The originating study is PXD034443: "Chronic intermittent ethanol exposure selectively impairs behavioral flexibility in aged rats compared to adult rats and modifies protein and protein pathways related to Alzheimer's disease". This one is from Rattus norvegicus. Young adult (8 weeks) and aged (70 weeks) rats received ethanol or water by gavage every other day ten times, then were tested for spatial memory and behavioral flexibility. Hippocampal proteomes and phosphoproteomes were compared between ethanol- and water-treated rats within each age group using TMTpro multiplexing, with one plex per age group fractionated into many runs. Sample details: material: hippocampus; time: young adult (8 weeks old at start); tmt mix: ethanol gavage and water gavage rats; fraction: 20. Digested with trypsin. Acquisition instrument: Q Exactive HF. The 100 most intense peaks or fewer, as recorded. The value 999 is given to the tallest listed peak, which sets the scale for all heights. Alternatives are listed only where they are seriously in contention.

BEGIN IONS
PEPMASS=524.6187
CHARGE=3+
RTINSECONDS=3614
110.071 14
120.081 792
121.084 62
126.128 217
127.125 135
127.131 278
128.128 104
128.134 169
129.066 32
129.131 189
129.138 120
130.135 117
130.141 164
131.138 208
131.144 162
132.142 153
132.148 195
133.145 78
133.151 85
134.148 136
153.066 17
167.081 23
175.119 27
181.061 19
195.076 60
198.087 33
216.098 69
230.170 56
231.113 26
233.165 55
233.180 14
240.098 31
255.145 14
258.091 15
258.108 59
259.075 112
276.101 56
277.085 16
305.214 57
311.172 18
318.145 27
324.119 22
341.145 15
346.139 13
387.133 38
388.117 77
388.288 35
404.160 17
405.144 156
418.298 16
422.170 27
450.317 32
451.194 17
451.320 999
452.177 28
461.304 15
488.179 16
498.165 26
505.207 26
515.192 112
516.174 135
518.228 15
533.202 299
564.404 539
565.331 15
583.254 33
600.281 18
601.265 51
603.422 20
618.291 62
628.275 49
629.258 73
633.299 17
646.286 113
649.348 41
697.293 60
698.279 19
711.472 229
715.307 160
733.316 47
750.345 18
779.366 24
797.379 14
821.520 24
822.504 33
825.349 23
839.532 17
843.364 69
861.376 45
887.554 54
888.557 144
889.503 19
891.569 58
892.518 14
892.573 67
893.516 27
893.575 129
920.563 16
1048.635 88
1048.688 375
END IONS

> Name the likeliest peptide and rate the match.
QM(ox)EQISQFLK(tmtpro)
Probability: 0.99

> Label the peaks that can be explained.
- 451.320: y1
- 120.081: immonium F
- 564.404: y2
- 533.202: b4
- 127.131: tag reporter
- 711.472: y3
- 126.128: tag reporter
- 131.138: tag reporter
- 132.148: tag reporter
- 129.131: tag reporter
- 128.134: tag reporter
- 130.141: tag reporter
- 131.144: tag reporter
- 715.307: b6-H2O
- 405.144: b3
- 132.142: tag reporter
- 134.148: tag reporter
- 516.174: b4-NH3
- 127.125: tag reporter
- 129.138: tag reporter
- 130.135: tag reporter
- 646.286: b5
- 259.075: b2-NH3
- 515.192: b4-H2O
- 128.128: tag reporter
- 133.151: tag reporter
- 133.145: tag reporter
- 388.117: b3-NH3
- 629.258: b5-NH3
- 216.098: int SQ
- 843.364: b7-H2O
- 618.291: a5
- 121.084: immonium F iso1
- 258.108: int EQ
- 305.214: tag ion
- 276.101: b2
- 628.275: b5-H2O
- 733.316: b6
- 861.376: b7
- 387.133: b3-H2O
- 822.504: y4-NH3
- 198.087: int SQ-H2O
- 240.098: int EQ-H2O
- 505.207: a4
- 821.520: y4-H2O
- 839.532: y4
- 277.085: int M(ox)E
- 258.091: b2-H2O
- 518.228: int M(ox)EQI
- 341.145: b3-CH4SO
- 797.379: b7-CH4SO

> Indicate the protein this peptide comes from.
Transgelin-3 (Tagln3, P37805), residues 89 to 98.

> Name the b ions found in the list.
b2, b3, b4, b5, b6 and b7.

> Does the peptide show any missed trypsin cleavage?
No missed sites.

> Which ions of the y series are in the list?
y1, y2, y3 and y4.